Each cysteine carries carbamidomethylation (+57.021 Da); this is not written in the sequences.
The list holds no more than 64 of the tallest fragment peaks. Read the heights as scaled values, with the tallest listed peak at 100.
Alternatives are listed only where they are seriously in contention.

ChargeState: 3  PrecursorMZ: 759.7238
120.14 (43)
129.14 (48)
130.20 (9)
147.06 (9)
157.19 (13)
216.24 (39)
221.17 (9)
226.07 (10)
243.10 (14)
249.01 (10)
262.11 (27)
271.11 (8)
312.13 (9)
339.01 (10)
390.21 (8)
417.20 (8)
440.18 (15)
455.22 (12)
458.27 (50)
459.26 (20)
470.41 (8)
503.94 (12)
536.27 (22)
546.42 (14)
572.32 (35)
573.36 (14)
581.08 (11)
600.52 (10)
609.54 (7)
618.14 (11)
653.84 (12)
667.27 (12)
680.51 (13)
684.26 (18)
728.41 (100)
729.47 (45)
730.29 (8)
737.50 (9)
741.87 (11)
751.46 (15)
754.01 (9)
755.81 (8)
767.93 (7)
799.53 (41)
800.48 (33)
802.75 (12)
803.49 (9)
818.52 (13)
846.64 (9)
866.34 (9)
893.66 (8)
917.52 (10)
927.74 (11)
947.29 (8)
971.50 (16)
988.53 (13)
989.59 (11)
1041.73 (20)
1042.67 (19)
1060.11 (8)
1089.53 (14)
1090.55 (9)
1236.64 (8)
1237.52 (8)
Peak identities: 147.06 (y1 +K), 262.11 (y2 +D), 458.27 (y4 +PV), 572.32 (y5 +N), 728.41 (y7 +GV), 799.53 (y8 +A), 157.19 (b2 +GV), 917.52 (b9), 988.53 (b10 +A), 1089.53 (b11 +T), 1236.64 (b12 +F), 971.50 (b10-NH3), 536.27 (b11-H2O^2), 216.24 (a3), 129.14 (a2 or y1-H2O), 754.01 (prec-H2O^3), 120.14 (imm(F)), 573.36 (y5 M+1), 729.47 (y7 M+1), 1090.55 (b11 M+1)
Likeliest peptide: GVSKPVSFDATFNQAGVNPVDK 99%
Elemental formula: C101H157N27O33 | Calculated mass: 2276.1437 Da | Mass error: +2.6 ppm | Order not shown by the fragments: G1-V2, S3-D9, N13-Q14, G16-V17, P19-V20

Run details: The sample was prepared from Methylorubrum extorquens PA1. Sample details: strain: PA1; material: bacterial cells; setting: in planta (Arabidopsis thaliana phyllosphere). Proteins were digested with trypsin. These are HCD spectra acquired on Orbitrap Fusion. The fragment scans are low resolution (about ±0.5 m/z).